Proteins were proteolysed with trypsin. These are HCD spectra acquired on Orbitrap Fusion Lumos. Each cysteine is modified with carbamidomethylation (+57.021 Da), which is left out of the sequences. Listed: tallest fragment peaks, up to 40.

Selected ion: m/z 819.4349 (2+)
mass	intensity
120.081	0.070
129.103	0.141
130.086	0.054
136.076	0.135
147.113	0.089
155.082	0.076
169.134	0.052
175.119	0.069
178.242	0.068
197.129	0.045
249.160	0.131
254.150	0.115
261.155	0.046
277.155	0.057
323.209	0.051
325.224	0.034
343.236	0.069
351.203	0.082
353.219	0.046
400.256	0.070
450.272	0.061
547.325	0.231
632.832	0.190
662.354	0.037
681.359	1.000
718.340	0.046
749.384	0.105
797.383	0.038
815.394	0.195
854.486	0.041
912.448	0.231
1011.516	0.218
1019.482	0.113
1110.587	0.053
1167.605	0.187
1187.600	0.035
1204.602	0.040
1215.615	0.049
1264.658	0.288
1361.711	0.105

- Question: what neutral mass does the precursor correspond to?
  The expression (m/z − 1.00728) × 2 evaluates to 1636.855 Da.

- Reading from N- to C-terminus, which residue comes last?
  Lysine, K.

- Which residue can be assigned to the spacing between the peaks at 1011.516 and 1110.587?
  The gap equals 99.071 and corresponds to valine (V), which has a residue mass of 99.068.

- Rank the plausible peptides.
  - YLPPGVVYSDFGPVK (99%)

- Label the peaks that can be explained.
  120.081 -> imm F, 129.103 -> y1-H2O, 130.086 -> y1-NH3, 136.076 -> imm Y, 147.113 -> y1, 155.082 -> int PG, 169.134 -> int PV-CO, 197.129 -> int PV, 249.160 -> a2, 254.150 -> int PGV, 277.155 -> b2, 325.224 -> y3-H2O, 343.236 -> y3, 351.203 -> int PPGV, 353.219 -> int PGVV, 400.256 -> y4, 450.272 -> int PPGVV, 547.325 -> y5, 632.832 -> y12++, 662.354 -> y6, 681.359 -> y13++, 749.384 -> y7, 912.448 -> y8, 1011.516 -> y9, 1110.587 -> y10, 1167.605 -> y11, 1264.658 -> y12, 1361.711 -> y13

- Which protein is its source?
  Signal peptidase I (Moth_0972, Q2RJV2), residues 122 to 136.

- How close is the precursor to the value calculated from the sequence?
  The error is +3.1 ppm relative to the theoretical m/z of 819.4323.

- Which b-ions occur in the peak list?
  b2.